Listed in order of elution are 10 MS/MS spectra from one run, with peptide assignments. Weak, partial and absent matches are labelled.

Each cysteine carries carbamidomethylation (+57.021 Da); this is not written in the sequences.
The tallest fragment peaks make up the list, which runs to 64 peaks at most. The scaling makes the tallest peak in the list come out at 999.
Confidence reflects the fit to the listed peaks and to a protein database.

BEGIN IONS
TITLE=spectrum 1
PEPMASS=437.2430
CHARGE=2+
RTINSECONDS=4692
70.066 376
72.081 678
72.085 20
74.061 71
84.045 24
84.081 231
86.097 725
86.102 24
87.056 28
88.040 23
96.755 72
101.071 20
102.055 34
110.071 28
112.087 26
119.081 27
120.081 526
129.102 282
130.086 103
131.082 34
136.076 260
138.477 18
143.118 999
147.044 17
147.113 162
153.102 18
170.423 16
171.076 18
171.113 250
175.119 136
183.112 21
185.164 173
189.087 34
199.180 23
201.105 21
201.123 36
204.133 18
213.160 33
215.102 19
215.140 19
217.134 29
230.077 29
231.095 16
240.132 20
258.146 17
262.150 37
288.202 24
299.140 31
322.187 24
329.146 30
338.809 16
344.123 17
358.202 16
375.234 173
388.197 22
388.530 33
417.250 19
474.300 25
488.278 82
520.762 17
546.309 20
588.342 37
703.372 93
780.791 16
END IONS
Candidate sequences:
- AVDNVLSR, 80%
Peak identities: {"y1 +R": 175.119, "y2 +S": 262.150, "y3 +L": 375.234, "y4 +V": 474.300, "y5 +N": 588.342, "y6 +D": 703.372, "b2 +AV": 171.113, "b2-H2O": 153.102, "a2": 143.118, "a3": 258.146, "int LS-H2O": 183.112, "int VL-CO": 185.164, "int LS": 201.123, "int VL": 213.160, "int VD": 215.102, "int DN": 230.077, "int VDN": 329.146, "imm V": 72.081, "imm L/I": 86.097, "imm N": 87.056, "imm D": 88.040, "imm R-NH3": 112.087}

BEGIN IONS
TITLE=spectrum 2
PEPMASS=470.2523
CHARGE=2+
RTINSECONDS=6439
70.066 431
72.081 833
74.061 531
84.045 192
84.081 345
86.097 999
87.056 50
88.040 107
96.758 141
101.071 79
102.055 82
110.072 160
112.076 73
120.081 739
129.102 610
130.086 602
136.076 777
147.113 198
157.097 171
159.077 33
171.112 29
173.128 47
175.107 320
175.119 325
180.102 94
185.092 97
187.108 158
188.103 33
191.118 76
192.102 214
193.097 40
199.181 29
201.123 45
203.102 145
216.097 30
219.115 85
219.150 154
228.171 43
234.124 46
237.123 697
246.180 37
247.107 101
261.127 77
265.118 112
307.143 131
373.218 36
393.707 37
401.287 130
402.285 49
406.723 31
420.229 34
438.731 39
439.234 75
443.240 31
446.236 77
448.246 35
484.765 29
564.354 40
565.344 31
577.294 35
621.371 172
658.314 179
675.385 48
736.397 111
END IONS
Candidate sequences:
- YTAALLCK, 35%
- TTDGYLLR isolated at M+1, 30%
Different peptides fit this precursor.
Peak identities under the best match: {"y1 +K": 147.113, "y2 +C": 307.143, "y3 +L": 420.229, "y6 +AAL": 675.385, "b2 +YT": 265.118, "y1-H2O": 129.102, "y1-NH3": 130.086, "b2-H2O": 247.107, "a2": 237.123, "imm T": 74.061, "imm K-NH3": 84.081, "imm L/I": 86.097, "imm Y": 136.076}

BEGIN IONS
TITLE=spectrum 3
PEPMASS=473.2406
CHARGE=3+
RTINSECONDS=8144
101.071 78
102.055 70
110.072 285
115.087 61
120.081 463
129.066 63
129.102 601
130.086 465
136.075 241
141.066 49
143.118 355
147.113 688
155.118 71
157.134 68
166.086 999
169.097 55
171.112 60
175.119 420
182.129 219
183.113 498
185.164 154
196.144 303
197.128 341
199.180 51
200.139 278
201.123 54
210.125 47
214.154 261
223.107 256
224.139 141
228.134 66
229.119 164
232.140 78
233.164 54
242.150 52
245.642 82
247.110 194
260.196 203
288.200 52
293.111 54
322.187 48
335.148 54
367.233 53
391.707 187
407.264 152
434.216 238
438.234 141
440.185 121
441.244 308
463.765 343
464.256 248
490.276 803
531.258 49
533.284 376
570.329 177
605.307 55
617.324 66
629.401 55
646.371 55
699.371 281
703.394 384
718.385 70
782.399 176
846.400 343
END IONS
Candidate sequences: unidentified

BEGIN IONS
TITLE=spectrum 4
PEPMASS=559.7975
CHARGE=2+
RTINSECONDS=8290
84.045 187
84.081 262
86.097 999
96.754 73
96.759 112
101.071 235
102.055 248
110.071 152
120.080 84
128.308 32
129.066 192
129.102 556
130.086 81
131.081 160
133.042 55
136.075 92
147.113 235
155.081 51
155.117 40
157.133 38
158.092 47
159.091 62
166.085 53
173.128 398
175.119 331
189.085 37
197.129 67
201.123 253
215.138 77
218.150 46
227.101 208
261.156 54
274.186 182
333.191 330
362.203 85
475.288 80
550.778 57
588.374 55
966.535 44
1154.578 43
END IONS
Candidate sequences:
- GAECLLLTNK, 95%
Peak identities: {"y1 +K": 147.113, "y2 +N": 261.156, "y3 +T": 362.203, "y4 +L": 475.288, "y5 +L": 588.374, "b2 +GA": 129.066, "y1-H2O": 129.102, "y1-NH3": 130.086, "a2": 101.071, "imm E-H2O": 84.045, "imm K-NH3": 84.081, "imm L/I": 86.097, "imm E": 102.055, "imm C(cam)": 133.042}

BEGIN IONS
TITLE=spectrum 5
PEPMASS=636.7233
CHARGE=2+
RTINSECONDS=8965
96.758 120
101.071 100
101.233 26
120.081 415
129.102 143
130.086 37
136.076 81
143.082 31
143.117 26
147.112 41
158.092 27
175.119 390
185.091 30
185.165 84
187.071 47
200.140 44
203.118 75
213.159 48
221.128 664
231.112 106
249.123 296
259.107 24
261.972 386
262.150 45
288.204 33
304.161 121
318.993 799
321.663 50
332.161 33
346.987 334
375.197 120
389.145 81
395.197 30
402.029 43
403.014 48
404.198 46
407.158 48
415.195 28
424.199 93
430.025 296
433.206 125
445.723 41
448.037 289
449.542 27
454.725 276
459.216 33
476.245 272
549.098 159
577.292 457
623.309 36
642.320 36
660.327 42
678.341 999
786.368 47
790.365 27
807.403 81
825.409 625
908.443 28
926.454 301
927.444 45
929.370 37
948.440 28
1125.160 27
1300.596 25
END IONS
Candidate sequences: unknown

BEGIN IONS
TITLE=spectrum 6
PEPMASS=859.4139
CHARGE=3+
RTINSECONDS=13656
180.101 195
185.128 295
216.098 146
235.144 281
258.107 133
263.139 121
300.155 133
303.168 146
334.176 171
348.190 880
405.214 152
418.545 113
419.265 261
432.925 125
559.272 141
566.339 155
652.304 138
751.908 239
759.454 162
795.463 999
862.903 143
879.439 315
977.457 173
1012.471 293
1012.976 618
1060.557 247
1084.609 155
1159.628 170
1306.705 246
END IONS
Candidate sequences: no peptide assigned

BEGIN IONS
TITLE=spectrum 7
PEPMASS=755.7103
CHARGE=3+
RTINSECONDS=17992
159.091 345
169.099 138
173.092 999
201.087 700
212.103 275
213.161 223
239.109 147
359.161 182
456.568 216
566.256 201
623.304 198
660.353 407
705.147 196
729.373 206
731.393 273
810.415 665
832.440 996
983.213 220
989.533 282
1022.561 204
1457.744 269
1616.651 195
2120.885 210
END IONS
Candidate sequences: not identified

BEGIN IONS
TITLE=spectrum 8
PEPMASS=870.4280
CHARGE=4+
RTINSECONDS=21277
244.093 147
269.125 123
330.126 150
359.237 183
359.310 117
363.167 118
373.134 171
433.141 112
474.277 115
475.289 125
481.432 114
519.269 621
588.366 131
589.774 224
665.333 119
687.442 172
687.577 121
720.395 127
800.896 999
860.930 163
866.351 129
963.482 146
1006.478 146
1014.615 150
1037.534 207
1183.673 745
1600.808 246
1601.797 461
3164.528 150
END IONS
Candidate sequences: unassigned

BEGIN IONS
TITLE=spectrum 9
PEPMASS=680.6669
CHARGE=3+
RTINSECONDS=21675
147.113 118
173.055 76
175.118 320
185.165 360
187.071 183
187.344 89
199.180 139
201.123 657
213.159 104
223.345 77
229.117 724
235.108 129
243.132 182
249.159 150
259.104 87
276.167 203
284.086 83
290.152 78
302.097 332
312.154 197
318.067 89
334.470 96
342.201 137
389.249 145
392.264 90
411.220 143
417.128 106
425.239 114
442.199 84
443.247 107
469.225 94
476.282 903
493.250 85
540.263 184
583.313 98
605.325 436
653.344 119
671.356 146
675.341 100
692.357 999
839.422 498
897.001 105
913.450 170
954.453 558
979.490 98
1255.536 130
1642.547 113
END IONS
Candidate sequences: none found

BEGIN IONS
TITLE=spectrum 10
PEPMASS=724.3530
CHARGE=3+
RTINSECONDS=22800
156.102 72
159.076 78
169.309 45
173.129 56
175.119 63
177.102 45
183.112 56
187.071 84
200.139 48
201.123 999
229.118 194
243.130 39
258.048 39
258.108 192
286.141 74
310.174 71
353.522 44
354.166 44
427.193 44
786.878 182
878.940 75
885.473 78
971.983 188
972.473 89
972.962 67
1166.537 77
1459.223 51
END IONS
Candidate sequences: unidentified

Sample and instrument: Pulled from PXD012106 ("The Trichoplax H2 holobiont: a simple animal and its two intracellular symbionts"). The sample was taken from Trichoplax sp. H2. FASP digestion of pooled Trichoplax (10 or 30 animals), 0.8-3 ug peptide, nanoLC 75 cm C18 column with 460 min gradient, Q Exactive Plus. Recorded for this sample: material: whole animals. Digestion protease: trypsin. Note that fragmentation was by HCD.